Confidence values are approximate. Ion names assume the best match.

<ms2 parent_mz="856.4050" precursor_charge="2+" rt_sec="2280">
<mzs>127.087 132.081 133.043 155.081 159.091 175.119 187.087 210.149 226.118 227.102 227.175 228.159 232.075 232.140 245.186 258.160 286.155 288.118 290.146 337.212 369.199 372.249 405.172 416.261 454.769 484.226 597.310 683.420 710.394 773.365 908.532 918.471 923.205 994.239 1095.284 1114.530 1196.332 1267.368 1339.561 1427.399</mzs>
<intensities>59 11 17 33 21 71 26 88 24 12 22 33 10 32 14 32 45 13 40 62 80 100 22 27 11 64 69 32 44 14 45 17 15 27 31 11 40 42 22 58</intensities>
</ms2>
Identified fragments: 1114.530 y(11)
Putative peptide: ELEPEAAEEAVENGPK (0.60); or PGDPGPSRC(+57.02)SGAQRGGR (0.10)

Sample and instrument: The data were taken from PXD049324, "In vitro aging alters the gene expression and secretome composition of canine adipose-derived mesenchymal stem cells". Sample origin: Canis lupus familiaris. The sample: strain: adipose-derived mesenchymal stem cells; material: secretome (conditioned culture medium); health: healthy donor; medium: serum-free DMEM low glucose, 48 h; extract: TCA/deoxycholate protein precipitation, trypsin digest. Enzyme used for proteolysis: trypsin. The peptides were measured on Q Exactive Plus.